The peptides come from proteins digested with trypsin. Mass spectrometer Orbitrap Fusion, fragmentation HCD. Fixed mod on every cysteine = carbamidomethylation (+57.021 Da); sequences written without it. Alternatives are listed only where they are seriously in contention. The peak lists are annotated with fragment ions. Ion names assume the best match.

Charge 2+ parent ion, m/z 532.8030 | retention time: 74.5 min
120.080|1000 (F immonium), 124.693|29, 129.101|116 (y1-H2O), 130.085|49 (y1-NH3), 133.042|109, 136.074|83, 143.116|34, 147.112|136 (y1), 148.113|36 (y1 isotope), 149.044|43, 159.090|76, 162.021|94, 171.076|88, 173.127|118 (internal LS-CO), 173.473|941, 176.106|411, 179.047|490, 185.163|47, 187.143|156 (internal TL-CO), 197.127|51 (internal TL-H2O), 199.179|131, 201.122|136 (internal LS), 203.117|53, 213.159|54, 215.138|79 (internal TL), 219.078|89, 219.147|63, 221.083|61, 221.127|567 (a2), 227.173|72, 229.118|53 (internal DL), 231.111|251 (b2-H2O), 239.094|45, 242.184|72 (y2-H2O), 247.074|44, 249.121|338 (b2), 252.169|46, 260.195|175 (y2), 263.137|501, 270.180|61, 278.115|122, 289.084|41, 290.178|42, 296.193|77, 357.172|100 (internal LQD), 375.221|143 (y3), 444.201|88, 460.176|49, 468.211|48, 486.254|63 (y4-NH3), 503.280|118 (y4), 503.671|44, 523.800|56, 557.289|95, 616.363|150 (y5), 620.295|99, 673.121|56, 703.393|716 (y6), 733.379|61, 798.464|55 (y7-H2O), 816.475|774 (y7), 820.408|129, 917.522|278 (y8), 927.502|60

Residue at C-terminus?
The residue is lysine (K).

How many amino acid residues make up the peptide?
Peptide length = 9 residues.

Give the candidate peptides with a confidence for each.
{"FTLSLQDLK": 0.99}